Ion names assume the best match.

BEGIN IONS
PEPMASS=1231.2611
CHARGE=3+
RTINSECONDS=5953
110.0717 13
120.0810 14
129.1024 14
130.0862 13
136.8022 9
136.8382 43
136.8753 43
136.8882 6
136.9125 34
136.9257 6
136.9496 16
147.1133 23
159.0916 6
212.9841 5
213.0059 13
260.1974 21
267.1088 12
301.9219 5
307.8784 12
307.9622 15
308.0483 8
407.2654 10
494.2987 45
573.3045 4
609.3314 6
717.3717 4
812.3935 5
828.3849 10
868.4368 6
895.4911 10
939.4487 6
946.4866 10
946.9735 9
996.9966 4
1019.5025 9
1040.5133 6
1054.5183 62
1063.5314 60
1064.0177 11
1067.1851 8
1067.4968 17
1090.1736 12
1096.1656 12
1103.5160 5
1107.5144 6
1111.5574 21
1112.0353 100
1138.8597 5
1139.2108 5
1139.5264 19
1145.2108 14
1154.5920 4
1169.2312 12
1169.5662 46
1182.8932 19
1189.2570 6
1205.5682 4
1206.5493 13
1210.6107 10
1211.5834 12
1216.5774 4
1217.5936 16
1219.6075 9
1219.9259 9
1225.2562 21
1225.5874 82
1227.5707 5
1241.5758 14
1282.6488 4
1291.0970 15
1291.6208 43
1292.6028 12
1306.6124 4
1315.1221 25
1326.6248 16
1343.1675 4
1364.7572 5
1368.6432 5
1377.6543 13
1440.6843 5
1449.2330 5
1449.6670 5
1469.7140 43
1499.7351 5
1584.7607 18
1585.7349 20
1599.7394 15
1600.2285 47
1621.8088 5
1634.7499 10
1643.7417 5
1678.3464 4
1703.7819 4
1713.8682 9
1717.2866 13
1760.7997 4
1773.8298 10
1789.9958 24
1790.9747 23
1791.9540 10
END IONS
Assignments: y1 = 147.1133, y2 = 260.1974, y3 = 407.2654, y4 = 494.2987, y5 = 609.3314, y8 = 939.4487, y9 = 1040.5133, y10 = 1111.5574, y11 = 1210.6107, y14 = 1469.7140, y25^2 = 1315.1221, y34^3 = 1169.2312, b11 = 1063.5314, b17^2 = 868.4368, b19^2 = 946.4866, b20^2 = 996.9966, b21^2 = 1054.5183, b22^2 = 1112.0353, b25^2 = 1241.5758, b27^2 = 1326.6248, b32^2 = 1599.7394, y1-H2O = 129.1024, y1-NH3 = 130.0862, y25-NH3^2 = 1306.6124, b22-NH3^2 = 1103.5160, b28-NH3^2 = 1368.6432, b30-NH3^2 = 1440.6843, b33-NH3^2 = 1634.7499, precursor-H2O^3 = 1225.2562, precursor-NH3^3 = 1225.5874, imm(H) = 110.0717, imm(F) = 120.0810, imm(W) = 159.0916, y34^3+i = 1169.5662, b32^2+i = 1600.2285
Possible identities:
* ADRAGVLAGHDNRVSCLGVTDDGMAVATGSWDSFLK: good
Formula: C156H247N47O53S2 | Theoretical neutral mass: 3690.7519 Da | Mass error: +2.6 ppm | Backbone bonds with an ion: 16 of 35 | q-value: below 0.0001 | From protein: Guanine nucleotide-binding protein G(I)/G(S)/G(T) subunit beta-1 (Gnb1, P62874) | Taxon: Mus musculus | Order not fixed by the main ion series: A1-D2, R3-D11, N12-L17, G18-V19, G23-A25, G29-W31

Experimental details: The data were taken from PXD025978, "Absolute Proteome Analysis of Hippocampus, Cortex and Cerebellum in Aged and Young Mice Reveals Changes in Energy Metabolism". Material from Mus musculus was analysed. Sample conditions: strain: C57BL/10J; extract: SDS lysate, MED FASP LysC and trypsin digest. The peptides come from proteins digested with trypsin. Note that the data were acquired on Q Exactive HF with HCD fragmentation.